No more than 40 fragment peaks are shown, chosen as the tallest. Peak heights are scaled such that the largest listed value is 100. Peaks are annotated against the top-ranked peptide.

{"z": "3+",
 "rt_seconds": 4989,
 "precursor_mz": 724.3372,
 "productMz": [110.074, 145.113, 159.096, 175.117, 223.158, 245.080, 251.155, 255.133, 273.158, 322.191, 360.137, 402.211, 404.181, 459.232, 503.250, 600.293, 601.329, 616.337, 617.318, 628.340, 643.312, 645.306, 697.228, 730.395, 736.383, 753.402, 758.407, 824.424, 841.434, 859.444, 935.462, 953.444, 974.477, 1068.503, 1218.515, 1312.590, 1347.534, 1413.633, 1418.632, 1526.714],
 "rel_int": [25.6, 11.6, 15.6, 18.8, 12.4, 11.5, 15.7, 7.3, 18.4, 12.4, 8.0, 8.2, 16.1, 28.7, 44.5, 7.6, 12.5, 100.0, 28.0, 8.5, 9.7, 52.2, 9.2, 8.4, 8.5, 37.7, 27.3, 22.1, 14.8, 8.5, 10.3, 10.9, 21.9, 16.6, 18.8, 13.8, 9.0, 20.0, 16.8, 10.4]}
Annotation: y1 = 175.12, y3 = 404.18, y4 = 503.25, y5 = 616.34, y6 = 753.40, y7 = 824.42, y9 = 1068.50, y11 = 1312.59, y12 = 1413.63, y13 = 1526.71, b2 = 402.21, b3 = 459.23, b4 = 645.31, b5 = 758.41, b6 = 859.44, b7 = 974.48, b11 = 1418.63, y6-NH3 = 736.38, y8-H2O = 935.46, b6-H2O = 841.43, a4 = 617.32, immonium H = 110.07
Interpretation: (itraq4)-QEGWLTDEDEAHLVNDR, firm
Theoretical neutral mass: 2170.0049 Da
Precursor mass error: -7.0 ppm
Intensity explained: 73%
Backbone bonds with an ion: 13 of 16
Observed mass: 2169.990 Da
Order not fixed by the main ion series: Q1-E2, D9-E10, N15-D16

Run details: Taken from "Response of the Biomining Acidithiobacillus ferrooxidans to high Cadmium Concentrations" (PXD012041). Organism of origin: Acidithiobacillus ferrooxidans ATCC 53993. The digest was prepared with trypsin. The measurements were made on TripleTOF 5600.